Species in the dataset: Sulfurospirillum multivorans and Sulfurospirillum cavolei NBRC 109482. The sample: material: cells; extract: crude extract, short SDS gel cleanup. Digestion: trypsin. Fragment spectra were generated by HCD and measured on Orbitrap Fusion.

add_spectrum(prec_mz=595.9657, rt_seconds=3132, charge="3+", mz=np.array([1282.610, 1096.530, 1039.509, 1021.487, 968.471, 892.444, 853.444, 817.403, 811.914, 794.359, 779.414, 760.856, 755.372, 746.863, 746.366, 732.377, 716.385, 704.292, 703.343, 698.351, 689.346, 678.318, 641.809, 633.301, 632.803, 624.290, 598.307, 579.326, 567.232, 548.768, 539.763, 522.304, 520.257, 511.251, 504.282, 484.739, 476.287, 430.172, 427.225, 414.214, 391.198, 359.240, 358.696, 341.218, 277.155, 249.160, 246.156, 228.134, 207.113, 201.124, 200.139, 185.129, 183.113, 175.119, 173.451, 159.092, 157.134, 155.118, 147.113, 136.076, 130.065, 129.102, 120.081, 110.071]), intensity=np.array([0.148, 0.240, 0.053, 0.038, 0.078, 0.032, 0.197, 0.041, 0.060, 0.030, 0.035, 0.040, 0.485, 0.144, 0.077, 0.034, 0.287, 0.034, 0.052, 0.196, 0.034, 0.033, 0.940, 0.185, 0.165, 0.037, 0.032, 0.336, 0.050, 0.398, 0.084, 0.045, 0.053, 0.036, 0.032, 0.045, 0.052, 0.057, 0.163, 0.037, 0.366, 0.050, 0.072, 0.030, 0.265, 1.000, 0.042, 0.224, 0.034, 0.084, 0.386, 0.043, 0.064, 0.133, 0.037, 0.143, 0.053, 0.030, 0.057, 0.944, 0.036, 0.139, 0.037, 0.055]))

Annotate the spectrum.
{"a2": 249.160, "imm. Y": 136.076, "y11++": 641.809, "y13++": 755.372, "y10++": 548.768, "int(IN-CO)": 200.139, "b3": 391.198, "y5": 579.326, "y6": 716.385, "b2": 277.155, "y10": 1096.530, "int(IN)": 228.134, "y7": 853.444, "y12++": 698.351, "y11-NH3++": 633.301, "b11++": 632.803, "y7++": 427.225, "y11": 1282.610, "y13-NH3++": 746.863, "imm. W": 159.092, "y1": 175.119, "y10-H2O++": 539.763, "y8": 968.471, "y13-H2O++": 746.366, "y6++": 358.696, "y14++": 811.914, "int(WGAD)": 430.172, "imm. H": 110.071, "y9": 1039.509, "y9++": 520.257, "int(IA-CO)": 157.134, "a4": 476.287, "y3": 359.240, "y8++": 484.739, "y4": 522.304, "int(IA)": 185.129, "y2": 246.156, "int(NIW)": 414.214, "b11-NH3++": 624.290, "y9-H2O++": 511.251, "y12-H2O++": 689.346, "b4": 504.282, "int(INI)": 341.218}

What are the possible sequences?
YINIWGADHHGYIAR 99%